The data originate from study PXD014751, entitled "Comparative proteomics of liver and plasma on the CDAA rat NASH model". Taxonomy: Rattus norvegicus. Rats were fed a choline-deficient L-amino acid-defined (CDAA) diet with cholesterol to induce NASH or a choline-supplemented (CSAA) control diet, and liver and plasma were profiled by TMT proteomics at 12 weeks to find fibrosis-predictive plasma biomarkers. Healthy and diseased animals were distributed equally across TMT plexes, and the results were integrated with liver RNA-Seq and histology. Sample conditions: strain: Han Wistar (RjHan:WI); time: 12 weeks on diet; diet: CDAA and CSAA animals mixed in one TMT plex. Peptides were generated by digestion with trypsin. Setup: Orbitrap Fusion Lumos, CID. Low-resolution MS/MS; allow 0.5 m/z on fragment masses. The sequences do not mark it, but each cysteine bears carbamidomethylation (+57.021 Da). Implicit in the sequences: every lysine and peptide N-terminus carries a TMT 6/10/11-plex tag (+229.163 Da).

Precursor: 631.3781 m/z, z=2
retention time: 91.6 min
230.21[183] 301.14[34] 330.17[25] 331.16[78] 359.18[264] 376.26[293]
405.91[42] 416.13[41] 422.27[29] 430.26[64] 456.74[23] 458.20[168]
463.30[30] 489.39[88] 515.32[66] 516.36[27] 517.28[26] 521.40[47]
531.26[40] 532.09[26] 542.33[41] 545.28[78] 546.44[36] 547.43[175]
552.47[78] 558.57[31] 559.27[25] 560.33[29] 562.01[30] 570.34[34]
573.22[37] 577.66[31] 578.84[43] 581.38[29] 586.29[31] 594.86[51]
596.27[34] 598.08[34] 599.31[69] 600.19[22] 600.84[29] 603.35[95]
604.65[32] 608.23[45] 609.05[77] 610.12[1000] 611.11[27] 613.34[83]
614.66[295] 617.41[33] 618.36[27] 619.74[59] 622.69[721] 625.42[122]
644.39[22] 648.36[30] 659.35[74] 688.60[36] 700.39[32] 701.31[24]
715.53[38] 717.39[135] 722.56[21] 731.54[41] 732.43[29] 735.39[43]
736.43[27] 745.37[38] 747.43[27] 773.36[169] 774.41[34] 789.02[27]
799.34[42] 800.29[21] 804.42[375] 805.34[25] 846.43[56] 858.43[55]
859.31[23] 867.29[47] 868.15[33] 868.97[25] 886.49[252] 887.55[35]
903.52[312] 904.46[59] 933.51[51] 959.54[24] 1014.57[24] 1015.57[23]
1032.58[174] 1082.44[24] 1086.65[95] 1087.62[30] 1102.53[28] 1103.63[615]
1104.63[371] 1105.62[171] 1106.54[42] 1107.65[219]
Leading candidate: EVSNNIK
Est. probability: 60%
Other candidates: VESNNLK [40%]
Another sequence also explains some of the peaks.
Neutral mass: 1260.742 Da
Assigned peaks under the best match: 622.69 parent-H2O++ | 804.42 y5 | 903.52 y6 | 376.26 y1 | 359.18 b1 | 886.49 b6 | 773.36 b5 | 458.20 b2 | 717.39 y4 | 603.35 y3 | 489.39 y2 | 545.28 b3 | 331.16 a1 | 659.35 b4 | 430.26 a2 | 904.46 y6 isotope | 546.44 b3 isotope | 887.55 b6 isotope | 774.41 b5 isotope | 700.39 y4-NH3 | 805.34 y5 isotope